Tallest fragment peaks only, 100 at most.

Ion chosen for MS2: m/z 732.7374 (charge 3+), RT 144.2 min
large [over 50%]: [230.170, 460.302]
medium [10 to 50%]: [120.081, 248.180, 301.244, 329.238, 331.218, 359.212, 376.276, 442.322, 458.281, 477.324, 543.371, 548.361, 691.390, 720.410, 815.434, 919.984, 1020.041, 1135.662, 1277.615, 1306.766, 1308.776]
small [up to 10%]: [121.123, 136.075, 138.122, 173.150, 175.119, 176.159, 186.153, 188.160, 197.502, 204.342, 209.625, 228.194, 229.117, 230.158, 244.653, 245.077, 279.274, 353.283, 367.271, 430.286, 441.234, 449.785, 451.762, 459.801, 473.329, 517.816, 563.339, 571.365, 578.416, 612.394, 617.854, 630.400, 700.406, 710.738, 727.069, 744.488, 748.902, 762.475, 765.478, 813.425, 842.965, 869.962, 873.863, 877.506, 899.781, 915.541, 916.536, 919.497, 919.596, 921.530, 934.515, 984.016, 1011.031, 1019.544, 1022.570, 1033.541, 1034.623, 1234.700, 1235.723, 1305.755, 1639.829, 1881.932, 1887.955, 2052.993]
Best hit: (tmt)-EVLEDFAEDGEK(tmt)K(tmt) (almost certain, 99%)
Molecular formula: C89[13C]12H161N18[15N]3O32
Calculated mass: 2195.1930 Da
Matched intensity: 53%
Cleavages seen: 11 of 12
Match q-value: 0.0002
Protein: Dynamin-like GTPase OPA1, mitochondrial (OPA1, O60313)
Neutral mass: 2195.190 Da
What each peak is:
ion	m/z
cleaved tag	230.170
y4^2	460.302
b5	815.434
y1	376.276
b1	359.212
b2	458.281
y8^2	691.390
b9	1277.615
a1	331.218
F immonium	120.081
a3	543.371
y2^2	367.271
b3	571.365
b4	700.406
a2	430.286
y11^2	869.962
y10^2	813.425
y4	919.596
y12^2	919.497
y5	1034.623
y7	1234.700
parent-NH3^3	727.069
y7^2	617.854
y9^2	748.902
y5^2	517.816
b7	1033.541
int ED	245.077

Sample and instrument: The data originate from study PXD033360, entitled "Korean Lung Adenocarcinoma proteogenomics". In terms of species, the sample is from Homo sapiens. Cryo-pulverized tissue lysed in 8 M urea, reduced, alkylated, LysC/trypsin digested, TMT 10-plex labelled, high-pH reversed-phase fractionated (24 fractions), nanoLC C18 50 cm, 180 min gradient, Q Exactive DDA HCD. The sample: material: lung tissue; clinical group: never-smoker lung adenocarcinoma without EGFR or ALK alteration; extract: tryptic peptides, high-pH reversed-phase fraction, global proteome; fraction: 16. Protease for the digest: trypsin. The instrument in this experiment was Q Exactive; ions were fragmented by HCD.